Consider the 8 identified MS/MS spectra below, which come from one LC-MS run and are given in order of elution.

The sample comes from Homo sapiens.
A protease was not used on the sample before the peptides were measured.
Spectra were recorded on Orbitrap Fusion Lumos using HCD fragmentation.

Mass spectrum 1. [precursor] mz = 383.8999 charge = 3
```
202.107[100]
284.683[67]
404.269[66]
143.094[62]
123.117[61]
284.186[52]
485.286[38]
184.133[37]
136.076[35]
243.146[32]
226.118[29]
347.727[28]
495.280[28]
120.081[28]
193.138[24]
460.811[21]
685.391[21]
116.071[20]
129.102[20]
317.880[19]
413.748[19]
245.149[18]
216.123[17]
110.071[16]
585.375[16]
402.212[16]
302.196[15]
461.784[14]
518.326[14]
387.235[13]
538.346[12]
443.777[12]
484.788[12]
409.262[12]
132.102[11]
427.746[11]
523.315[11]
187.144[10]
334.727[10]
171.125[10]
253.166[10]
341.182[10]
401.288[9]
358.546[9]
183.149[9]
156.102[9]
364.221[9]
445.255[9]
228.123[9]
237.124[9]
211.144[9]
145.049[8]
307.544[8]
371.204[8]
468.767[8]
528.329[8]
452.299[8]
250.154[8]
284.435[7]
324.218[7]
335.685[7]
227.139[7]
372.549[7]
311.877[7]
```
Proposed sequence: NDLLRHLRL
Estimated confidence: strong
Alternative assignments: none
Interpreted peaks:
```
202.107[100] "unknown"
284.683[67] "unknown"
404.269[66] "y6++"
143.094[62] "unknown"
123.117[61] "unknown"
284.186[52] "unknown"
485.286[38] "unknown"
184.133[37] "unknown"
136.076[35] "unknown"
243.146[32] "unknown"
226.118[29] "unknown"
347.727[28] "y5++"
495.280[28] "unknown"
120.081[28] "unknown"
193.138[24] "unknown"
460.811[21] "y7++"
685.391[21] "unknown"
116.071[20] "unknown"
129.102[20] "unknown"
317.880[19] "unknown"
413.748[19] "unknown"
245.149[18] "unknown"
216.123[17] "unknown"
110.071[16] "Imm-H"
585.375[16] "unknown"
402.212[16] "unknown"
302.196[15] "unknown"
461.784[14] "unknown"
518.326[14] "y8++"
387.235[13] "unknown"
538.346[12] "y4+"
443.777[12] "unknown"
484.788[12] "unknown"
409.262[12] "unknown"
132.102[11] "y1+"
427.746[11] "unknown"
523.315[11] "unknown"
187.144[10] "unknown"
334.727[10] "unknown"
171.125[10] "unknown"
253.166[10] "unknown"
341.182[10] "unknown"
401.288[9] "y3+"
358.546[9] "unknown"
183.149[9] "unknown"
156.102[9] "unknown"
364.221[9] "unknown"
445.255[9] "unknown"
228.123[9] "unknown"
237.124[9] "unknown"
211.144[9] "unknown"
145.049[8] "unknown"
307.544[8] "y7+++"
371.204[8] "unknown"
468.767[8] "unknown"
528.329[8] "unknown"
452.299[8] "y7-NH3++"
250.154[8] "unknown"
284.435[7] "unknown"
324.218[7] "unknown"
335.685[7] "unknown"
227.139[7] "unknown"
372.549[7] "unknown"
311.877[7] "unknown"
```

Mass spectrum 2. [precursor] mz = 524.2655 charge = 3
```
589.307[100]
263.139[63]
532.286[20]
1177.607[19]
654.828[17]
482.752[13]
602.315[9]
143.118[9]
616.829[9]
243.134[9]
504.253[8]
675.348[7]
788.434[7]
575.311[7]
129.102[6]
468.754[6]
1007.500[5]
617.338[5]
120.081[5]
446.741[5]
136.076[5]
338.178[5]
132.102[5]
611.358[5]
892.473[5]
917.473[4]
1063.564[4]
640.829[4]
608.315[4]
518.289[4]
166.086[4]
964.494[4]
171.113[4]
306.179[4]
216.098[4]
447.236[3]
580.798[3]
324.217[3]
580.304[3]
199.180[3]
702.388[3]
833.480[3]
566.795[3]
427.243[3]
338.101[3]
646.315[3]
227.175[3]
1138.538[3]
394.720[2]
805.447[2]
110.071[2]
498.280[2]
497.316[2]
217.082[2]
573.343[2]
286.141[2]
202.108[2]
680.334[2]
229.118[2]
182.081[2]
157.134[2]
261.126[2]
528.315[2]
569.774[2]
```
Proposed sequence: GLDSGHIRGAVNMPF
Estimated confidence: very strong
Alternative assignments: none
Interpreted peaks:
```
589.307[100] "b12++"
263.139[63] "y2+"
532.286[20] "b11++"
1177.607[19] "b12+"
654.828[17] "b13++"
482.752[13] "b10++"
602.315[9] "unknown"
143.118[9] "a2+"
616.829[9] "unknown"
243.134[9] "unknown"
504.253[8] "unknown"
675.348[7] "unknown"
788.434[7] "unknown"
575.311[7] "unknown"
129.102[6] "unknown"
468.754[6] "unknown"
1007.500[5] "unknown"
617.338[5] "unknown"
120.081[5] "Imm-F"
446.741[5] "unknown"
136.076[5] "unknown"
338.178[5] "unknown"
132.102[5] "unknown"
611.358[5] "unknown"
892.473[5] "unknown"
917.473[4] "unknown"
1063.564[4] "b11+"
640.829[4] "unknown"
608.315[4] "unknown"
518.289[4] "unknown"
166.086[4] "y1+"
964.494[4] "b10+"
171.113[4] "b2+"
306.179[4] "unknown"
216.098[4] "unknown"
447.236[3] "b9++"
580.798[3] "b12-NH3++"
324.217[3] "unknown"
580.304[3] "b12-H2O++"
199.180[3] "unknown"
702.388[3] "unknown"
833.480[3] "unknown"
566.795[3] "unknown"
427.243[3] "unknown"
338.101[3] "unknown"
646.315[3] "b13-NH3++"
227.175[3] "unknown"
1138.538[3] "unknown"
394.720[2] "unknown"
805.447[2] "unknown"
110.071[2] "Imm-H"
498.280[2] "unknown"
497.316[2] "unknown"
217.082[2] "unknown"
573.343[2] "unknown"
286.141[2] "b3+"
202.108[2] "unknown"
680.334[2] "b7+"
229.118[2] "int. LD"
182.081[2] "unknown"
157.134[2] "unknown"
261.126[2] "unknown"
528.315[2] "unknown"
569.774[2] "unknown"
```
Apparently also in the isolation window: SQKALM[Oxidation]LEL (2+), giving y1+ 132.102, b2+ 216.098, b5+ 528.315, b6+ 675.348, b7+ 788.434, y7+ 833.480, b8+ 917.473

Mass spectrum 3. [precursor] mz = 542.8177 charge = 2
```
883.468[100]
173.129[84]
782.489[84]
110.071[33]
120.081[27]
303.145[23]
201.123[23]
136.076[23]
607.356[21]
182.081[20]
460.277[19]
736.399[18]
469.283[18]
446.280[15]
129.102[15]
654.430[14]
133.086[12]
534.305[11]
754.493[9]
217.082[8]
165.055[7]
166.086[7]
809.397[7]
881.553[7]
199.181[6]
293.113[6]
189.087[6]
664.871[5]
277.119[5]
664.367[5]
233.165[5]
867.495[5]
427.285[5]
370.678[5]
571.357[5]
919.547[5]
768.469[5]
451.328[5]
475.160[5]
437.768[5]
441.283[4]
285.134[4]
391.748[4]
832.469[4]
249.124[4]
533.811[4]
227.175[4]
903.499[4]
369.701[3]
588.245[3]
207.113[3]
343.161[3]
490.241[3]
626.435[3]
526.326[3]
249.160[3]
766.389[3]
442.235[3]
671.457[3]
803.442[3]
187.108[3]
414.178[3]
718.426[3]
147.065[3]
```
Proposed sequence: SLARILQHF
Estimated confidence: strong
Alternative assignments: none
Interpreted peaks:
```
883.468[100] "unknown"
173.129[84] "a2+"
782.489[84] "b7+"
110.071[33] "Imm-H"
120.081[27] "Imm-F"
303.145[23] "y2+"
201.123[23] "b2+"
136.076[23] "unknown"
607.356[21] "unknown"
182.081[20] "unknown"
460.277[19] "b8++"
736.399[18] "unknown"
469.283[18] "unknown"
446.280[15] "unknown"
129.102[15] "unknown"
654.430[14] "b6+"
133.086[12] "unknown"
534.305[11] "prec-NH3++"
754.493[9] "a7+"
217.082[8] "unknown"
165.055[7] "unknown"
166.086[7] "y1+"
809.397[7] "unknown"
881.553[7] "unknown"
199.181[6] "int. IL-CO"
293.113[6] "unknown"
189.087[6] "unknown"
664.871[5] "unknown"
277.119[5] "unknown"
664.367[5] "unknown"
233.165[5] "unknown"
867.495[5] "unknown"
427.285[5] "unknown"
370.678[5] "unknown"
571.357[5] "unknown"
919.547[5] "b8+"
768.469[5] "unknown"
451.328[5] "unknown"
475.160[5] "unknown"
437.768[5] "unknown"
441.283[4] "unknown"
285.134[4] "y2-H2O+"
391.748[4] "b7++"
832.469[4] "unknown"
249.124[4] "unknown"
533.811[4] "prec-H2O++"
227.175[4] "int. IL"
903.499[4] "unknown"
369.701[3] "unknown"
588.245[3] "unknown"
207.113[3] "unknown"
343.161[3] "unknown"
490.241[3] "unknown"
626.435[3] "a6+"
526.326[3] "unknown"
249.160[3] "unknown"
766.389[3] "unknown"
442.235[3] "unknown"
671.457[3] "unknown"
803.442[3] "unknown"
187.108[3] "unknown"
414.178[3] "y3-NH3+"
718.426[3] "unknown"
147.065[3] "unknown"
```

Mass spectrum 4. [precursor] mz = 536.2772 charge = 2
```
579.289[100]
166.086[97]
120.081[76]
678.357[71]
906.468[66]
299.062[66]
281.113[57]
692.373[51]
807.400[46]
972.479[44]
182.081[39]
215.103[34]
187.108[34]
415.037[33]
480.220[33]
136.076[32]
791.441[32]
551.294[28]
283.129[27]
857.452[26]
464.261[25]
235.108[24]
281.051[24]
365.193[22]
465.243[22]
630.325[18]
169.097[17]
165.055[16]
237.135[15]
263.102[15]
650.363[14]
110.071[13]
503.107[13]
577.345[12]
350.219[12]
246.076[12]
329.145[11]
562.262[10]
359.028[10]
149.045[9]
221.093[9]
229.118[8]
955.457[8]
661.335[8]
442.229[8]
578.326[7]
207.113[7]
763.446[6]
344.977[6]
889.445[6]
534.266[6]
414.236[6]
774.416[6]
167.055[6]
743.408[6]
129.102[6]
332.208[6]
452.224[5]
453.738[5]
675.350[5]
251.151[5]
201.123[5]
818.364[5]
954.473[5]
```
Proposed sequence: VDNLHVLDF
Estimated confidence: very strong
Alternative assignments: none
Interpreted peaks:
```
579.289[100] "b5+"
166.086[97] "y1+"
120.081[76] "Imm-F"
678.357[71] "b6+"
906.468[66] "b8+"
299.062[66] "unknown"
281.113[57] "y2+"
692.373[51] "unknown"
807.400[46] "unknown"
972.479[44] "y8+"
182.081[39] "unknown"
215.103[34] "b2+"
187.108[34] "a2+"
415.037[33] "unknown"
480.220[33] "int. DNLH"
136.076[32] "unknown"
791.441[32] "b7+"
551.294[28] "a5+"
283.129[27] "unknown"
857.452[26] "y7+"
464.261[25] "int. NLHV"
235.108[24] "unknown"
281.051[24] "unknown"
365.193[22] "int. NLH"
465.243[22] "int. HVLD"
630.325[18] "y5+"
169.097[17] "unknown"
165.055[16] "unknown"
237.135[15] "int. HV"
263.102[15] "y2-H2O+"
650.363[14] "a6+"
110.071[13] "Imm-H"
503.107[13] "unknown"
577.345[12] "unknown"
350.219[12] "int. LHV"
246.076[12] "unknown"
329.145[11] "b3+"
562.262[10] "b5-NH3+"
359.028[10] "unknown"
149.045[9] "unknown"
221.093[9] "unknown"
229.118[8] "int. LD"
955.457[8] "y8-NH3+"
661.335[8] "b6-NH3+"
442.229[8] "b4+"
578.326[7] "unknown"
207.113[7] "unknown"
763.446[6] "a7+"
344.977[6] "unknown"
889.445[6] "b8-NH3+"
534.266[6] "unknown"
414.236[6] "a4+"
774.416[6] "b7-NH3+"
167.055[6] "unknown"
743.408[6] "y6+"
129.102[6] "unknown"
332.208[6] "unknown"
452.224[5] "unknown"
453.738[5] "b8++"
675.350[5] "unknown"
251.151[5] "int. LH"
201.123[5] "int. LD-CO"
818.364[5] "unknown"
954.473[5] "y8-H2O+"
```

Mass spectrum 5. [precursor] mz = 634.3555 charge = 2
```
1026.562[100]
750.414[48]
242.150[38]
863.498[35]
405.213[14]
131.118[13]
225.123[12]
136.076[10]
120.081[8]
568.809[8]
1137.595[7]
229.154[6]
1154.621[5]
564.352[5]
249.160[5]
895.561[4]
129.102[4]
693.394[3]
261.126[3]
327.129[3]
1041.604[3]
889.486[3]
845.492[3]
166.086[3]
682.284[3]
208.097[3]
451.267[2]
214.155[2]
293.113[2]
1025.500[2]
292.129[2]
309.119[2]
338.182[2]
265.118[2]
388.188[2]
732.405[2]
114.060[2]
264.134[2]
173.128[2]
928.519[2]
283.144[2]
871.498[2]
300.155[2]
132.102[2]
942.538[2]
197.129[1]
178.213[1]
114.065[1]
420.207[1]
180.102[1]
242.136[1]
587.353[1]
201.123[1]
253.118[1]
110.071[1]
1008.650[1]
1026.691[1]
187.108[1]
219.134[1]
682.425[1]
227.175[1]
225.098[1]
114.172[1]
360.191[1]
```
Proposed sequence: IQYIGELLRY
Estimated confidence: very strong
Alternative assignments: none
Interpreted peaks:
```
1026.562[100] "y8+"
750.414[48] "y6+"
242.150[38] "b2+"
863.498[35] "y7+"
405.213[14] "b3+"
131.118[13] "unknown"
225.123[12] "b2-NH3+"
136.076[10] "Imm-Y"
120.081[8] "unknown"
568.809[8] "y9-H2O++"
1137.595[7] "y9-NH3+"
229.154[6] "unknown"
1154.621[5] "y9+"
564.352[5] "y4+"
249.160[5] "unknown"
895.561[4] "unknown"
129.102[4] "unknown"
693.394[3] "y5+"
261.126[3] "unknown"
327.129[3] "unknown"
1041.604[3] "unknown"
889.486[3] "unknown"
845.492[3] "y7-H2O+"
166.086[3] "unknown"
682.284[3] "unknown"
208.097[3] "unknown"
451.267[2] "y3+"
214.155[2] "a2+"
293.113[2] "unknown"
1025.500[2] "unknown"
292.129[2] "int. QY"
309.119[2] "unknown"
338.182[2] "y2+"
265.118[2] "unknown"
388.188[2] "b3-NH3+"
732.405[2] "y6-H2O+"
114.060[2] "unknown"
264.134[2] "int. QY-CO"
173.128[2] "unknown"
928.519[2] "unknown"
283.144[2] "unknown"
871.498[2] "unknown"
300.155[2] "int. IGE"
132.102[2] "unknown"
942.538[2] "unknown"
197.129[1] "unknown"
178.213[1] "unknown"
114.065[1] "unknown"
420.207[1] "unknown"
180.102[1] "unknown"
242.136[1] "unknown"
587.353[1] "unknown"
201.123[1] "unknown"
253.118[1] "unknown"
110.071[1] "unknown"
1008.650[1] "unknown"
1026.691[1] "unknown"
187.108[1] "unknown"
219.134[1] "unknown"
682.425[1] "unknown"
227.175[1] "int. LL"
225.098[1] "unknown"
114.172[1] "unknown"
360.191[1] "unknown"
```

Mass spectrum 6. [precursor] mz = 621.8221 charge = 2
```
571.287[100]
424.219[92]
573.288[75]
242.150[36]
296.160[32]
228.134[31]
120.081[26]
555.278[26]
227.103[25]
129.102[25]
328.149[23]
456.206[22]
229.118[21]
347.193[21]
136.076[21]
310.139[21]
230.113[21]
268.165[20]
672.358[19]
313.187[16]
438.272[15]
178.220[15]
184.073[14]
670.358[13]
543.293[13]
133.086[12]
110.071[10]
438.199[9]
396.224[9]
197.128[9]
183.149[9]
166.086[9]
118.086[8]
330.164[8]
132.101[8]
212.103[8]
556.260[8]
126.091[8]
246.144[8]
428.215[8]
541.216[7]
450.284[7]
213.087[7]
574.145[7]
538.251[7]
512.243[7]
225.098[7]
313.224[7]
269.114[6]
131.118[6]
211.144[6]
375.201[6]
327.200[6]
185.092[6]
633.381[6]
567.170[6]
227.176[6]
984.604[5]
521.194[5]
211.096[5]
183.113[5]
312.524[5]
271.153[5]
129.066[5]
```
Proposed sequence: [Gln->pyro-Glu]-QALQFVPETQV
Estimated confidence: very strong
Alternative assignments: none
Interpreted peaks:
```
571.287[100] "b5+"
424.219[92] "b4+"
573.288[75] "y5+"
242.150[36] "int. LQ"
296.160[32] "b3+"
228.134[31] "y2-H2O+"
120.081[26] "Imm-F"
555.278[26] "y5-H2O+"
227.103[25] "int. PE"
129.102[25] "unknown"
328.149[23] "int. PET"
456.206[22] "int. PETQ"
229.118[21] "y2-NH3+"
347.193[21] "y3+"
136.076[21] "unknown"
310.139[21] "int. PET-H2O"
230.113[21] "int. TQ"
268.165[20] "a3+"
672.358[19] "y6+"
313.187[16] "int. ALQ"
438.272[15] "unknown"
178.220[15] "unknown"
184.073[14] "unknown"
670.358[13] "b6+"
543.293[13] "a5+"
133.086[12] "unknown"
110.071[10] "unknown"
438.199[9] "unknown"
396.224[9] "a4+"
197.128[9] "int. VP"
183.149[9] "unknown"
166.086[9] "unknown"
118.086[8] "y1+"
330.164[8] "y3-NH3+"
132.101[8] "unknown"
212.103[8] "int. TQ-H2O"
556.260[8] "y5-NH3+"
126.091[8] "unknown"
246.144[8] "y2+"
428.215[8] "unknown"
541.216[7] "unknown"
450.284[7] "unknown"
213.087[7] "unknown"
574.145[7] "unknown"
538.251[7] "unknown"
512.243[7] "unknown"
225.098[7] "unknown"
313.224[7] "unknown"
269.114[6] "unknown"
131.118[6] "unknown"
211.144[6] "unknown"
375.201[6] "int. QFV"
327.200[6] "unknown"
185.092[6] "unknown"
633.381[6] "unknown"
567.170[6] "unknown"
227.176[6] "unknown"
984.604[5] "unknown"
521.194[5] "unknown"
211.096[5] "unknown"
183.113[5] "unknown"
312.524[5] "unknown"
271.153[5] "unknown"
129.066[5] "unknown"
```

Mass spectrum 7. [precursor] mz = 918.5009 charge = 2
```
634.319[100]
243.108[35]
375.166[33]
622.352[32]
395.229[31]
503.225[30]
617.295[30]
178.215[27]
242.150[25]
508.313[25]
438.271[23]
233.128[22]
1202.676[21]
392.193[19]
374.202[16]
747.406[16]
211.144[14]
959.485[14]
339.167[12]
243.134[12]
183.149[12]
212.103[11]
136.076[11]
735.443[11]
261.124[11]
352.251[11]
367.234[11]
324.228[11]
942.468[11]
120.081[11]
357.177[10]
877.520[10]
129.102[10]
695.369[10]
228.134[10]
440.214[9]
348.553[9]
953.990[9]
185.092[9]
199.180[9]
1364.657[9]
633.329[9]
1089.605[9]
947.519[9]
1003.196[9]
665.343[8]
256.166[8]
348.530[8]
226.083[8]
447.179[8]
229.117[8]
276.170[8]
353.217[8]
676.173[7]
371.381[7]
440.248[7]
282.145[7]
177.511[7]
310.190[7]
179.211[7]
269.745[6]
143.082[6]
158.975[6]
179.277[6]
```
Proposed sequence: AALPSPILNPDIPYNQL
Estimated confidence: very strong
Alternative assignments: none
Interpreted peaks:
```
634.319[100] "y5+"
243.108[35] "unknown"
375.166[33] "int. PYN"
622.352[32] "int. PSPILN"
395.229[31] "int. LPSP"
503.225[30] "int. PYNQ"
617.295[30] "y5-NH3+"
178.215[27] "unknown"
242.150[25] "y2-H2O+"
508.313[25] "int. PSPIL"
438.271[23] "int. PILN"
233.128[22] "unknown"
1202.676[21] "b12+"
392.193[19] "unknown"
374.202[16] "y3+"
747.406[16] "y6+"
211.144[14] "unknown"
959.485[14] "y8+"
339.167[12] "unknown"
243.134[12] "y2-NH3+"
183.149[12] "unknown"
212.103[11] "unknown"
136.076[11] "Imm-Y"
735.443[11] "unknown"
261.124[11] "unknown"
352.251[11] "unknown"
367.234[11] "unknown"
324.228[11] "int. PIL"
942.468[11] "y8-NH3+"
120.081[11] "unknown"
357.177[10] "y3-NH3+"
877.520[10] "b9+"
129.102[10] "unknown"
695.369[10] "unknown"
228.134[10] "unknown"
440.214[9] "int. LNPD"
348.553[9] "unknown"
953.990[9] "unknown"
185.092[9] "unknown"
199.180[9] "unknown"
1364.657[9] "unknown"
633.329[9] "unknown"
1089.605[9] "b11+"
947.519[9] "unknown"
1003.196[9] "unknown"
665.343[8] "unknown"
256.166[8] "b3+"
348.530[8] "unknown"
226.083[8] "unknown"
447.179[8] "unknown"
229.117[8] "unknown"
276.170[8] "unknown"
353.217[8] "b4+"
676.173[7] "unknown"
371.381[7] "unknown"
440.248[7] "b5+"
282.145[7] "int. PSP"
177.511[7] "unknown"
310.190[7] "unknown"
179.211[7] "unknown"
269.745[6] "unknown"
143.082[6] "b2+"
158.975[6] "unknown"
179.277[6] "unknown"
```

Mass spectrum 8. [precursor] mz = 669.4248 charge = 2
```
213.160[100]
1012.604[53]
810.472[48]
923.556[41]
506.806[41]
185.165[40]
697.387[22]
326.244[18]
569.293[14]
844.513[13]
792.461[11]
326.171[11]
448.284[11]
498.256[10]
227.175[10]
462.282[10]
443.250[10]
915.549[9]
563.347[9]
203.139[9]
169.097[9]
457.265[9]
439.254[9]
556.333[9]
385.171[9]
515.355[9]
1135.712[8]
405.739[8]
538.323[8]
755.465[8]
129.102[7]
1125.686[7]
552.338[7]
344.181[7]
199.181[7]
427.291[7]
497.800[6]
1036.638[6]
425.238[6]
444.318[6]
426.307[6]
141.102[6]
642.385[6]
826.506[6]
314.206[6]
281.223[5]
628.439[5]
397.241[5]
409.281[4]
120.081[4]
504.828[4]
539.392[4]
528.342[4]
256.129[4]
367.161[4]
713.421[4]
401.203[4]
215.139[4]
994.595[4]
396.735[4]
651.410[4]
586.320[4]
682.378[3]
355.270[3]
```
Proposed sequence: VLLPASEIAKLLA
Estimated confidence: very strong
Alternative assignments: none
Interpreted peaks:
```
213.160[100] "b2+"
1012.604[53] "y10+"
810.472[48] "unknown"
923.556[41] "unknown"
506.806[41] "y10++"
185.165[40] "a2+"
697.387[22] "unknown"
326.244[18] "b3+"
569.293[14] "int. PASEIA"
844.513[13] "y8+"
792.461[11] "unknown"
326.171[11] "unknown"
448.284[11] "unknown"
498.256[10] "int. PASEI"
227.175[10] "int. LL"
462.282[10] "unknown"
443.250[10] "unknown"
915.549[9] "y9+"
563.347[9] "y11++"
203.139[9] "y2+"
169.097[9] "int. PA"
457.265[9] "unknown"
439.254[9] "unknown"
556.333[9] "unknown"
385.171[9] "int. PASE"
515.355[9] "y5+"
1135.712[8] "b11+"
405.739[8] "unknown"
538.323[8] "unknown"
755.465[8] "unknown"
129.102[7] "unknown"
1125.686[7] "y11+"
552.338[7] "unknown"
344.181[7] "unknown"
199.181[7] "int. LL-CO"
427.291[7] "y4-NH3+"
497.800[6] "y10-H2O++"
1036.638[6] "unknown"
425.238[6] "unknown"
444.318[6] "y4+"
426.307[6] "y4-H2O+"
141.102[6] "int. PA-CO"
642.385[6] "unknown"
826.506[6] "y8-H2O+"
314.206[6] "unknown"
281.223[5] "unknown"
628.439[5] "y6+"
397.241[5] "unknown"
409.281[4] "unknown"
120.081[4] "unknown"
504.828[4] "unknown"
539.392[4] "unknown"
528.342[4] "unknown"
256.129[4] "int. PAS"
367.161[4] "unknown"
713.421[4] "unknown"
401.203[4] "int. ASEI"
215.139[4] "unknown"
994.595[4] "y10-H2O+"
396.735[4] "unknown"
651.410[4] "unknown"
586.320[4] "unknown"
682.378[3] "unknown"
355.270[3] "int. KLL"
```